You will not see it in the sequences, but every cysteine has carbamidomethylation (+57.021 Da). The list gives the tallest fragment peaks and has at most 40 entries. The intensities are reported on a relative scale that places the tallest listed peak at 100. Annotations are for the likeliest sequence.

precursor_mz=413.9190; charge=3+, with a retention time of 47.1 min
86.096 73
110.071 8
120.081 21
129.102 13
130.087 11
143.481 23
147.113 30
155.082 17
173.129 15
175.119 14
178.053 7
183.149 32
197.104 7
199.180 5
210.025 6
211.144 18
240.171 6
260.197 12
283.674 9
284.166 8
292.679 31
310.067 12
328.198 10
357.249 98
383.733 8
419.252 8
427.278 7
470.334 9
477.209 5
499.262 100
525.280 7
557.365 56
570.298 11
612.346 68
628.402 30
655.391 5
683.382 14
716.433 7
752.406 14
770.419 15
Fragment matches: 147.113 is y1; 260.197 is y2; 357.249 is y3; 470.334 is y4; 557.365 is y5; 628.402 is y6; 499.262 is b5; 612.346 is b6; 683.382 is b7; 770.419 is b8; 129.102 is y1-18; 130.087 is y1-17; 197.104 is b2-17; 752.406 is b8-18; 655.391 is a7; 183.149 is int(IP-28); 211.144 is int(IP); 86.096 is imm(L/I)
Top hit: GRLGDLASIPIK (confident)
Modified residues: none | Error: +0.4 ppm | Share of listed intensity explained: 71% | Species: Caenorhabditis elegans | Observed mass: 1238.735 Da

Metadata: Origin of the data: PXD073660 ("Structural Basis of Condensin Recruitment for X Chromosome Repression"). The sample under study is from Caenorhabditis elegans. Sample details: treatment: BS3 cross-linking; dose: 0.5 mM BS3; extract: in-gel trypsin digest of cross-linked bands. Peptides were produced with trypsin as the protease. Measured on Orbitrap Ascend.